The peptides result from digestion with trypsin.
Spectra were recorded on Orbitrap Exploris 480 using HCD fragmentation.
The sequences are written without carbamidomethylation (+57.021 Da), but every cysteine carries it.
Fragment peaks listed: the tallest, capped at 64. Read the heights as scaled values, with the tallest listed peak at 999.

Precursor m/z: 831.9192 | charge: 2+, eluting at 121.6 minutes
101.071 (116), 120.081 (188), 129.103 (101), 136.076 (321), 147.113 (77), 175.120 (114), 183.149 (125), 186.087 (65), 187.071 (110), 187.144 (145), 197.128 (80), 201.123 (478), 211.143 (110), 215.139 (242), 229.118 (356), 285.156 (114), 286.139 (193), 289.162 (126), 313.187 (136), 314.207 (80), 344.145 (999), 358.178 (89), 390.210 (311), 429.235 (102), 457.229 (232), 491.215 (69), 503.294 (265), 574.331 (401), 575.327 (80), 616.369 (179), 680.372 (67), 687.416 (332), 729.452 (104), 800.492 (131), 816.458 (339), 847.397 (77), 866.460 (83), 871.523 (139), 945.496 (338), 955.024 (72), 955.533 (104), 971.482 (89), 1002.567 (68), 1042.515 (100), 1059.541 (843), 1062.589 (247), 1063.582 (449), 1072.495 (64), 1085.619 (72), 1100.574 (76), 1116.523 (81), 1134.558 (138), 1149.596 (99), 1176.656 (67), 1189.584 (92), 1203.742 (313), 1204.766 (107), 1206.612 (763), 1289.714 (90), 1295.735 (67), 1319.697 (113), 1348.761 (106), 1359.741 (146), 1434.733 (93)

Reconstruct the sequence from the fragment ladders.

The neutral mass of the precursor (m/z 831.9192, 2+) is 1661.824 Da.

y ions, from the C-terminus, starting at water plus a proton (19.018):
y1 175.120: +156.102 = R
y2 289.162: +114.042 = N
y3 390.210: +101.048 = T
y4 503.294: +113.084 = L/I
y5 574.331: +71.037 = A
y6 687.416: +113.085 = L/I
y7 816.458: +129.042 = E
y8 945.496: +129.038 = E
y9 1059.541: +114.045 = N
y10 1206.612: +147.071 = F
y11 1319.697: +113.085 = L/I
y12 1434.733: +115.036 = D
MH+ exceeds the last y ion by 228.10, corresponding to perhaps D + L/I, or E + V, or M + P, or N + N (order unknown)

From the N-terminus, the b series, with one proton (1.007) as its origin:
b2 229.118: +228.111 = perhaps D + L/I, or E + V, or M + P (order unknown)
b3 344.145: +115.027 = D
b4 457.229: +113.084 = L/I

The steps fix [228.111]DLFNEELALTNR, where a mass stands for residues that they leave open. Leu and Ile weigh the same, so both are written L.

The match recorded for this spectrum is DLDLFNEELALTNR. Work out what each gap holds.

228.111 = DL (calculated 228.111)
Total: 1661.826 Da calculated, 1661.824 Da from the precursor.

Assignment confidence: 0.99
Assigned peaks: imm. F = 120.081; y1 = 175.120; internal-LT-CO = 187.144; internal-LT-H2O = 197.128; a2 = 201.123; internal-LT = 215.139; b2 = 229.118; y2 = 289.162; b3 = 344.145; y3 = 390.210; a4 = 429.235; b4 = 457.229; y4 = 503.294; y5 = 574.331; y6 = 687.416; y7 = 816.458; y8 = 945.496; y9-NH3 = 1042.515; y9 = 1059.541; y10-NH3 = 1189.584; y10 = 1206.612; y11 = 1319.697; y12 = 1434.733
Probably co-isolated: EGVIGATSQQYPLM[Oxidation]MAALGVEAIK (3+), giving y1 = 147.113; b2 = 187.071; b3 = 286.139; y6 = 616.369; y7 = 729.452; y8 = 800.492; y9 = 871.523; b10 = 971.482; y10 = 1002.567; y11 = 1149.596; y13 = 1359.741